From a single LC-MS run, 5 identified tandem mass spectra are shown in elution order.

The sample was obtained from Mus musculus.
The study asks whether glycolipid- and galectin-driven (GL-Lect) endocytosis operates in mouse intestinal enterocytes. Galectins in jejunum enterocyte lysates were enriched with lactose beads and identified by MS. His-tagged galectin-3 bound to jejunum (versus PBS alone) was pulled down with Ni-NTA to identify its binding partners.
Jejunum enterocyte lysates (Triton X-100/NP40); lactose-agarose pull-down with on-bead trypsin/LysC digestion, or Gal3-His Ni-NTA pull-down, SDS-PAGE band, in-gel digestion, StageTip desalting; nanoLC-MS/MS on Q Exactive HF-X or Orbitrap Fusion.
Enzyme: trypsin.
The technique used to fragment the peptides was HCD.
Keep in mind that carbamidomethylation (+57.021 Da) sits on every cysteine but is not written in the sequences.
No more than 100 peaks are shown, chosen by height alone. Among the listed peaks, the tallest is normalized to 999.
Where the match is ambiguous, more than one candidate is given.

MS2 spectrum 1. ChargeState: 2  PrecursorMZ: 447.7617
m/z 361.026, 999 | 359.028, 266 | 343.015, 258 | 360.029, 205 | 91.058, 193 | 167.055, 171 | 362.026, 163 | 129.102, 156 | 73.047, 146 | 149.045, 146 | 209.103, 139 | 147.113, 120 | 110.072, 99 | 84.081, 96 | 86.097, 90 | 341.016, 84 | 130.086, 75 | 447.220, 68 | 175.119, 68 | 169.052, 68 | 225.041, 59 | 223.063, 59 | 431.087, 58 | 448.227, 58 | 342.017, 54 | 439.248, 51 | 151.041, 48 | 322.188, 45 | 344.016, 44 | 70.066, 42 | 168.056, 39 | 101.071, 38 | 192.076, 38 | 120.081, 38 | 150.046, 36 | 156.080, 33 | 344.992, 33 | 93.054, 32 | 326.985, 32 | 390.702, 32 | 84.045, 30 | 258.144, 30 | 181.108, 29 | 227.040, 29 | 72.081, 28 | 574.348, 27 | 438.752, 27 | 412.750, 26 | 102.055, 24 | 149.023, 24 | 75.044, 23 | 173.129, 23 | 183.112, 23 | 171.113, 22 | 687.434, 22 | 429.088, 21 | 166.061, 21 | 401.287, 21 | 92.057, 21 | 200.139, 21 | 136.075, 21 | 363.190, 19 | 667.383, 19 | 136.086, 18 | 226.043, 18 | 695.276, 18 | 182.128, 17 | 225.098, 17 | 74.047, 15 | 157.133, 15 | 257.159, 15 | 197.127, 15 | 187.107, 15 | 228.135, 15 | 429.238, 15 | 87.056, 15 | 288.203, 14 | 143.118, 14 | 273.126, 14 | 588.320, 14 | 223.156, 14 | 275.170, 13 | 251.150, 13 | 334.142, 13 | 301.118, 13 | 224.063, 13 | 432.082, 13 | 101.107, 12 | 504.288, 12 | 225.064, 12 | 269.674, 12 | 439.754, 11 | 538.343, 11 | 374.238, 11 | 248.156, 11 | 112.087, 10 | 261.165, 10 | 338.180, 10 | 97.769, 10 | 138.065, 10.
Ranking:
- QVEHILR [0.90]
From protein: Thymidylate synthase (Tyms, P07607) | Precursor neutral mass: 893.509 Da
Identified fragments: [(72.08, "imm. V"), (84.05, "imm. E-H2O"), (86.10, "imm. L/I"), (101.07, "a(1)"), (102.06, "imm. E"), (110.07, "imm. H"), (112.09, "imm. R-NH3"), (175.12, "y(1)"), (200.14, "a(2)"), (228.14, "b(2)"), (261.17, "y(4)-NH3(2+)"), (269.67, "y(4)(2+)"), (288.20, "y(2)"), (401.29, "y(3)"), (438.75, "precursor-H2O(2+)"), (439.25, "precursor-NH3(2+)"), (439.75, "precursor-NH3(2+)+i"), (538.34, "y(4)"), (667.38, "y(5)")]

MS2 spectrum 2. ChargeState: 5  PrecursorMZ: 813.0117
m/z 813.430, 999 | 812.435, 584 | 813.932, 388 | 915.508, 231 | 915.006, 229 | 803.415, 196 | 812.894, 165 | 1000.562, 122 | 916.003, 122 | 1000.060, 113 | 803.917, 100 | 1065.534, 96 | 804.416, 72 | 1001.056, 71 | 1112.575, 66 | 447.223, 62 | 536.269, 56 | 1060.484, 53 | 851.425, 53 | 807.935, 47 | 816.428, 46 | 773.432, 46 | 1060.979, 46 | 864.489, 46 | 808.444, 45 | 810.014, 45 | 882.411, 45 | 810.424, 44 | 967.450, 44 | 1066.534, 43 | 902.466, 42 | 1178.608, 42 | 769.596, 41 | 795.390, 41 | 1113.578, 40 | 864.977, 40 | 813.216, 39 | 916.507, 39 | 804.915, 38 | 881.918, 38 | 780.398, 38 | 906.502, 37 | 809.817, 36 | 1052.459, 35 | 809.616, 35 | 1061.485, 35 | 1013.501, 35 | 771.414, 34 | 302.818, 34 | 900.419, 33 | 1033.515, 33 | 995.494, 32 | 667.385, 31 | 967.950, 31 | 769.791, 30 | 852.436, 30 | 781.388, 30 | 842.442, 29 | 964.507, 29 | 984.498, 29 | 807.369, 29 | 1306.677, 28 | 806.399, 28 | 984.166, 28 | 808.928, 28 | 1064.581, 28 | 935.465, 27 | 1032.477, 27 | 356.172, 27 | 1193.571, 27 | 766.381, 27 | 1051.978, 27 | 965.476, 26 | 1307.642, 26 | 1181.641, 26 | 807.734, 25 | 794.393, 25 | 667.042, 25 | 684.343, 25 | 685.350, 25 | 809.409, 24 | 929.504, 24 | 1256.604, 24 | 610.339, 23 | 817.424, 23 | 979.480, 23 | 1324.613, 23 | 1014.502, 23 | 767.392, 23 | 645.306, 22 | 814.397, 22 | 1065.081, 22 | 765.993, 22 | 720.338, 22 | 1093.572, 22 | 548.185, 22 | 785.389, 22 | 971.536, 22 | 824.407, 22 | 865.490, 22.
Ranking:
- FAHTNIESLVKEYDDNGEGITIFRPLHLANKFEDK [0.90]
From protein: Protein disulfide-isomerase A3 (Pdia3, P27773) | Precursor neutral mass: 4060.022 Da
Identified fragments: [(356.17, "b(3)"), (610.34, "y(15)(3+)"), (645.31, "b(17)(3+)"), (667.04, "y(17)(3+)"), (684.34, "b(6)"), (780.40, "y(6)"), (807.94, "y(13)(2+)"), (808.44, "y(13)(2+)+i"), (809.41, "precursor-H2O(5+)"), (809.62, "precursor-NH3(5+)"), (809.82, "precursor-NH3(5+)+i"), (810.01, "precursor-NH3(5+)+2i"), (824.41, "b(14)(2+)"), (851.43, "y(7)"), (852.44, "y(7)+i"), (864.49, "y(14)(2+)"), (881.92, "b(15)(2+)"), (882.41, "b(8)-H2O"), (900.42, "b(8)"), (906.50, "y(15)-NH3(2+)"), (915.01, "y(15)(2+)"), (915.51, "y(15)(2+)+i"), (916.00, "y(15)(2+)+2i"), (916.51, "y(15)(2+)+3i"), (964.51, "y(8)"), (967.45, "b(17)(2+)"), (967.95, "b(17)(2+)+i"), (971.54, "y(16)(2+)"), (995.49, "b(9)-H2O"), (1000.06, "y(17)(2+)"), (1000.56, "y(17)(2+)+i"), (1001.06, "y(17)(2+)+2i"), (1013.50, "b(9)"), (1014.50, "b(9)+i"), (1060.48, "b(19)(2+)"), (1060.98, "b(19)(2+)+i"), (1061.49, "b(19)(2+)+2i"), (1064.58, "y(18)(2+)"), (1065.08, "y(18)(2+)+i"), (1112.58, "b(10)"), (1113.58, "b(10)+i")]

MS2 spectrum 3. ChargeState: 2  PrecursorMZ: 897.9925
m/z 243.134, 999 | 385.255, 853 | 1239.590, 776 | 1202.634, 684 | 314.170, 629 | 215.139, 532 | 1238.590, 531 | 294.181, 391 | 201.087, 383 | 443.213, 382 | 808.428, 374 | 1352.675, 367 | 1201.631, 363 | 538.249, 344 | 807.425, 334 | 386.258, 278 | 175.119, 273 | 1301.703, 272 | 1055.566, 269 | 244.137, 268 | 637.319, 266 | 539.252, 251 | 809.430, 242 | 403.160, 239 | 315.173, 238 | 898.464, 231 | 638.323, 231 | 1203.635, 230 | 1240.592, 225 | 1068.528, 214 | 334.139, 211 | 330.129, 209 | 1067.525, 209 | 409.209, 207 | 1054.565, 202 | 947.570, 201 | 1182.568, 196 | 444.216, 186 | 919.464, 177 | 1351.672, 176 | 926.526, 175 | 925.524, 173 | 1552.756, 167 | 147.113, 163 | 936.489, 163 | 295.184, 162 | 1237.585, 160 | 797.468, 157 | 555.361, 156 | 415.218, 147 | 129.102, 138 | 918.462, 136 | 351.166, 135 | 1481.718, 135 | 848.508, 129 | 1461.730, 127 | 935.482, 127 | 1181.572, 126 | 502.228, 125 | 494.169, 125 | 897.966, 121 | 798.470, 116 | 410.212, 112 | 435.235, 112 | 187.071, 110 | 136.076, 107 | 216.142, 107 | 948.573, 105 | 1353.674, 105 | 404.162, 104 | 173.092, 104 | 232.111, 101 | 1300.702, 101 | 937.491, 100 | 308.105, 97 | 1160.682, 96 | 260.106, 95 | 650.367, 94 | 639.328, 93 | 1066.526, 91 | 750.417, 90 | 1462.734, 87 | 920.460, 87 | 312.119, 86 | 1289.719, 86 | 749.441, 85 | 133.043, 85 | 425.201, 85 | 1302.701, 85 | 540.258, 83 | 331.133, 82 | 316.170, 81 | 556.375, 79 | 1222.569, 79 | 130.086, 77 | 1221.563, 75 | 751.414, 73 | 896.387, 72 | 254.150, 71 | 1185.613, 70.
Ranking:
- ALSAYENVVVVAIQYR [0.90]
From protein: Carboxylesterase 1F (Ces1f, Q91WU0) | Precursor neutral mass: 1793.970 Da
Identified fragments: [(136.08, "imm. Y"), (175.12, "y(1)"), (254.15, "b(3)-H2O"), (650.37, "y(5)"), (749.44, "y(6)"), (848.51, "y(7)"), (947.57, "y(8)"), (948.57, "y(8)+i"), (1160.68, "y(10)"), (1289.72, "y(11)")]
Probably co-isolated: LEAELGNMQGLVEDFK (2+), giving y(1) 147.11, b(2) 243.13, y(2) 294.18, b(3) 314.17, y(3) 409.21, b(4) 443.21, y(4) 538.25, y(5) 637.32, y(7) 807.43, y(8) 935.48, y(9) 1066.53, y(11) 1237.59

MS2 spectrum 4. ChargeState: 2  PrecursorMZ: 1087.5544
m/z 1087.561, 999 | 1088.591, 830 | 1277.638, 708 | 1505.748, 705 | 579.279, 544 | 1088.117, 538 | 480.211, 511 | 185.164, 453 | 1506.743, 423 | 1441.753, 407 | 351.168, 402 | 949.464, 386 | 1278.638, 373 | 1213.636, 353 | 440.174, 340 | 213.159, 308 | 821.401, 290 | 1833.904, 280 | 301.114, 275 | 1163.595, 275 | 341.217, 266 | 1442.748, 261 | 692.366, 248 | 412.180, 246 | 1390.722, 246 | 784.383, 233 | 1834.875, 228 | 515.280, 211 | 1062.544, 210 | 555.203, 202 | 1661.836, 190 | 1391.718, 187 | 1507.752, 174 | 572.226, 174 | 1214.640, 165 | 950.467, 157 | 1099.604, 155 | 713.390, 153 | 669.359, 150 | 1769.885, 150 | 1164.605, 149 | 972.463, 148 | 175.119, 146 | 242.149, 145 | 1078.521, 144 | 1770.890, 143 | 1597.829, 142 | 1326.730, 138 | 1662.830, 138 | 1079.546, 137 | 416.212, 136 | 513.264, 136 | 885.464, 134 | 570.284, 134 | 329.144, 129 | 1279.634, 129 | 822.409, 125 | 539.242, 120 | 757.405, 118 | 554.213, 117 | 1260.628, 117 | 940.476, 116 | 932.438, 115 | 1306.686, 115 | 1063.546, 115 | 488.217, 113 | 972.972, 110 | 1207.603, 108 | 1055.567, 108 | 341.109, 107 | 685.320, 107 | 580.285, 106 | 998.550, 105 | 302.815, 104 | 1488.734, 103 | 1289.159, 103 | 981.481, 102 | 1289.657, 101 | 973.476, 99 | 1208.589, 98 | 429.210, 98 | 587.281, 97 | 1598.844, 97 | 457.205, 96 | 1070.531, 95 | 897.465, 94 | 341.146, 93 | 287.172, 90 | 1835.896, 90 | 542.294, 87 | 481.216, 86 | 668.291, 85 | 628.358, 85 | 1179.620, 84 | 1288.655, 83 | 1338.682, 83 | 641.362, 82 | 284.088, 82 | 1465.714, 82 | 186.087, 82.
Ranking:
- VIQGDGVDINTLQEIVEGM[Oxidation]K [0.99]
From protein: Nicotinamide phosphoribosyltransferase (Nampt, Q99KQ4) | Precursor neutral mass: 2173.094 Da
Identified fragments: [(185.16, "a(2)"), (186.09, "int(QG)"), (213.16, "b(2)"), (242.15, "int(IQ)"), (287.17, "y(3)-CH4SO"), (301.11, "int(QGD)"), (329.14, "int(GDGV)"), (341.22, "b(3)"), (351.17, "y(3)"), (416.21, "y(4)-CH4SO"), (480.21, "y(4)"), (481.22, "y(4)+i"), (513.26, "b(5)"), (515.28, "y(5)-CH4SO"), (542.29, "a(6)"), (570.28, "b(6)"), (579.28, "y(5)"), (580.29, "y(5)+i"), (641.36, "a(7)"), (669.36, "b(7)"), (692.37, "y(6)"), (757.41, "y(7)-CH4SO"), (784.38, "b(8)"), (821.40, "y(7)"), (822.41, "y(7)+i"), (885.46, "y(8)-CH4SO"), (897.47, "b(9)"), (932.44, "y(8)-NH3"), (949.46, "y(8)"), (950.47, "y(8)+i"), (972.46, "y(18)-H2O(2+)"), (972.97, "y(18)-H2O(2+)+i"), (973.48, "y(18)-H2O(2+)+2i"), (981.48, "y(18)(2+)"), (998.55, "y(9)-CH4SO"), (1062.54, "y(9)"), (1063.55, "y(9)+i"), (1099.60, "y(10)-CH4SO"), (1163.60, "y(10)"), (1164.61, "y(10)+i"), (1213.64, "y(11)-CH4SO"), (1214.64, "y(11)-CH4SO+i"), (1260.63, "y(11)-NH3"), (1277.64, "y(11)"), (1278.64, "y(11)+i"), (1279.63, "y(11)+2i"), (1326.73, "y(12)-CH4SO"), (1390.72, "y(12)"), (1391.72, "y(12)+i"), (1441.75, "y(13)-CH4SO"), (1442.75, "y(13)-CH4SO+i"), (1465.71, "b(14)-NH3"), (1488.73, "y(13)-NH3"), (1505.75, "y(13)"), (1506.74, "y(13)+i"), (1507.75, "y(13)+2i"), (1597.83, "y(15)-CH4SO"), (1598.84, "y(15)-CH4SO+i"), (1661.84, "y(15)"), (1662.83, "y(15)+i"), (1769.89, "y(17)-CH4SO"), (1770.89, "y(17)-CH4SO+i"), (1833.90, "y(17)")]

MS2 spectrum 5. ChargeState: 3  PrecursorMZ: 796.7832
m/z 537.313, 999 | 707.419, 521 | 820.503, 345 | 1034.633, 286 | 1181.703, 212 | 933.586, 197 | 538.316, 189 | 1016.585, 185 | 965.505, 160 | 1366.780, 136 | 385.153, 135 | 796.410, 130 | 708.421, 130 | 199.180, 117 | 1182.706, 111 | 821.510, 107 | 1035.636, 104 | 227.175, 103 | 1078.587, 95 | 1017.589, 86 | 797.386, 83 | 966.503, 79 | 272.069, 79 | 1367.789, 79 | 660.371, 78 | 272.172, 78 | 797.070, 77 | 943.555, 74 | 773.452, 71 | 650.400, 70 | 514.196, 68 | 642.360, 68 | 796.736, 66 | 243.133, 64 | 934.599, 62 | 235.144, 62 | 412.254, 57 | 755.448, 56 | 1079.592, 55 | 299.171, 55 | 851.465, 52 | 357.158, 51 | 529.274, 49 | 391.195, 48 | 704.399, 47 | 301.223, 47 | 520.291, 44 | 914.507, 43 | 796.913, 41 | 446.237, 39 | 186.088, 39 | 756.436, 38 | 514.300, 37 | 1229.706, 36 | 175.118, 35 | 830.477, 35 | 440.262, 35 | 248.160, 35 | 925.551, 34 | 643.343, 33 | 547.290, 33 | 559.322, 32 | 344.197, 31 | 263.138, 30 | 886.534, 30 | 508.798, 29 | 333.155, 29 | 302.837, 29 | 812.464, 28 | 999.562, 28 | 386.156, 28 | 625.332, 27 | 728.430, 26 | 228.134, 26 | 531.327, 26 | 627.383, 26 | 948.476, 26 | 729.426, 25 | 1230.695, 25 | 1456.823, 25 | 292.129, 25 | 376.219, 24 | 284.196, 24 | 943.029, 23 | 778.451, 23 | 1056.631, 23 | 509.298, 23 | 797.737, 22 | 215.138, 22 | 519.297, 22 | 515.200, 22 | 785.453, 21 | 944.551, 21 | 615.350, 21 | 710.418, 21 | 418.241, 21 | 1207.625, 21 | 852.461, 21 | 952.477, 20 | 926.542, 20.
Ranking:
- VYQIDTVINLNVPFEVIKQR [0.90]
From protein: GTP:AMP phosphotransferase AK3, mitochondrial (Ak3, Q9WTP7) | Precursor neutral mass: 2387.328 Da
Identified fragments: [(175.12, "y(1)"), (235.14, "a(2)"), (263.14, "b(2)"), (391.20, "b(3)"), (508.80, "y(8)(2+)"), (509.30, "y(8)(2+)+i"), (615.35, "y(10)(2+)"), (755.45, "y(6)-NH3"), (785.45, "y(13)(2+)"), (914.51, "b(8)-H2O"), (943.03, "y(16)(2+)"), (999.56, "y(17)(2+)"), (1016.59, "y(8)"), (1017.59, "y(8)+i"), (1229.71, "y(10)"), (1456.82, "y(12)")]
Probably co-isolated: LLGQFTLIGIPPAPR (2+), giving b(2) 227.18, y(2) 272.17, b(3) 284.20, b(4) 412.25, y(4) 440.26, y(5) 537.31, b(5) 559.32, y(6) 650.40, b(6) 660.37, y(7) 707.42, b(7) 773.45, y(8) 820.50, b(8) 886.53, y(9) 933.59, b(9) 943.56, y(10) 1034.63, y(11) 1181.70, y(13) 1366.78